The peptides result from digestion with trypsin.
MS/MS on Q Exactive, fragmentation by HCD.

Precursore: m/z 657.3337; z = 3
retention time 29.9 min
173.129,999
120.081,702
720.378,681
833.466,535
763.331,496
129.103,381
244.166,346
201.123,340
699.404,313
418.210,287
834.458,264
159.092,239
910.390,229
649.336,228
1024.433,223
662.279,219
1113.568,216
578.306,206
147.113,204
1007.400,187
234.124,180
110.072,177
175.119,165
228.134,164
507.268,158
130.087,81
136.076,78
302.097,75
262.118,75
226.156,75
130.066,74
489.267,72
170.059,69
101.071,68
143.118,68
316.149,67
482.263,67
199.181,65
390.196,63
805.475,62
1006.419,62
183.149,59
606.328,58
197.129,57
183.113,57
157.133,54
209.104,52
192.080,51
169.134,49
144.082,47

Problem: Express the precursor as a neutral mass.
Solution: 1968.979 Da; that is (m/z − 1.00728) times 3.

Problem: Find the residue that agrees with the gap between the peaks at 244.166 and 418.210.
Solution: The spacing comes out at 174.044. That corresponds to cysteine (C) with propionamide, residue mass 174.046.

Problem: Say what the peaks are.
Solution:
101.071	imm. Q
110.072	imm. H
120.081	imm. F
129.103	y1-H2O+
130.087	y1-NH3+
147.113	y1+
209.104	AH internal
226.156	y2-H2O+
228.134	b2+
234.124	NF-CO internal
244.166	y2+
262.118	NF internal
418.210	y3+
507.268	b5+
578.306	b6+
649.336	b7+
662.279	y5+
720.378	b8+
763.331	y6+
833.466	b9+
910.390	y7+
1006.419	y8-H2O+
1007.400	y8-NH3+
1024.433	y8+

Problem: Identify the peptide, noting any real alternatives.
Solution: VQAHAAAALINFTEDC[+71.0371]PK - probable

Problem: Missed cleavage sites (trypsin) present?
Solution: None were missed.

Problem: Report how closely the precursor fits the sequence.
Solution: Referenced to the computed m/z of 657.3315, the error is +3.3 ppm.